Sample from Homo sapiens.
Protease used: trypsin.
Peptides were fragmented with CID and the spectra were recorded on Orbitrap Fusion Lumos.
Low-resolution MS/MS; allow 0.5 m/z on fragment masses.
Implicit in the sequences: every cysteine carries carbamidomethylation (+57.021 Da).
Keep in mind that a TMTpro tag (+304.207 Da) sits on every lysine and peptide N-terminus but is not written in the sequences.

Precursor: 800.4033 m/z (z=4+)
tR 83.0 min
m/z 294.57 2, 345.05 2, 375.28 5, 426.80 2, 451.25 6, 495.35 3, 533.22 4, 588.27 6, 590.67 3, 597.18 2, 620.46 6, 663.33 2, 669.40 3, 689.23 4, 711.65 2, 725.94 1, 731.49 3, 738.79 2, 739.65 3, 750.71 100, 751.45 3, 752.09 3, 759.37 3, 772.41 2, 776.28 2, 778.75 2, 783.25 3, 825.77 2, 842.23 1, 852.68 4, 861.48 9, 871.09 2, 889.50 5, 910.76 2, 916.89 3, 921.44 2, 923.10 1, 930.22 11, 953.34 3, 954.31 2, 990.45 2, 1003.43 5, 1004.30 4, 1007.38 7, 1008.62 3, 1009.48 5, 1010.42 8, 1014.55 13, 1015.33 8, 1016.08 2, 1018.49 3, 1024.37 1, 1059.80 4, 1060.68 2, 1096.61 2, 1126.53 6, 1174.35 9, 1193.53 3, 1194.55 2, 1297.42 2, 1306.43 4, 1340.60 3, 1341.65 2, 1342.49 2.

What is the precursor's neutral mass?
Take the m/z, subtract 1.00728, multiply what remains by 4, and you get 3197.584 Da.

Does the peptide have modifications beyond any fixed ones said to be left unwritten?
No, there is none to report.

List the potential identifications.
{"PMPETFWFHDGQQIVNDYTHK": "very high, 99%"}

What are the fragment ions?
451.25 [y1] | 533.22 [b2] | 588.27 [y2] | 759.37 [b4] | 861.48 [y12^2] | 930.22 [y13^2] | 953.34 [b13^2] | 1003.43 [y14^2] | 1007.38 [b6] | 1096.61 [y15^2] | 1174.35 [b17^2] | 1193.53 [b7] | 1194.55 [b7+i] | 1340.60 [b8] | 1341.65 [b8+i]

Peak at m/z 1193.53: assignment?
The ion at m/z 1193.53 is b7, corresponding to the first 7 residues (PMPETFW), charge 1+.